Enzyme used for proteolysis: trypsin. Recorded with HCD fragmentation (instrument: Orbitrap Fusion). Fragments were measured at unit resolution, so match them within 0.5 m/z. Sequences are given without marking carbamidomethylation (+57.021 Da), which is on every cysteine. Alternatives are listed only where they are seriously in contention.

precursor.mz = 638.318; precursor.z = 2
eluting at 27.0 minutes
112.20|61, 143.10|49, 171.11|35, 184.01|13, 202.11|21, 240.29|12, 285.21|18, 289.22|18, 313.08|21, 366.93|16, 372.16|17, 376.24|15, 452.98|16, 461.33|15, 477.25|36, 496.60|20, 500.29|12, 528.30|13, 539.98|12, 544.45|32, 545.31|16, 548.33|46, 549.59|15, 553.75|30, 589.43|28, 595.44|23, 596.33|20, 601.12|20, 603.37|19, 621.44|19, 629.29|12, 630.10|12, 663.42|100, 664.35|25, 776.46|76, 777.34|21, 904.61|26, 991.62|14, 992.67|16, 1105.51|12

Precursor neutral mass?
1274.621 Da, which is the difference m/z − 1.00728 multiplied by 2.

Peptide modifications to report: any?
Modifications to report: none.

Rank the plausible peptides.
GINSQLDATSNR
Estimated confidence: 99%

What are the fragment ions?
a2 = 143.10, b2 = 171.11, b3 = 285.21, y2 = 289.22, b4 = 372.16, y3 = 376.24, y8^2 = 452.98, y4 = 477.25, b5 = 500.29, y10-H2O^2 = 544.45, y5 = 548.33, b6-H2O = 595.44, prec-H2O^2 = 629.29, y6 = 663.42, y6 isotope = 664.35, y7 = 776.46, y7 isotope = 777.34, y8 = 904.61, y9 = 991.62, y10 = 1105.51

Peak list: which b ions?
b2, b3, b4 and b5.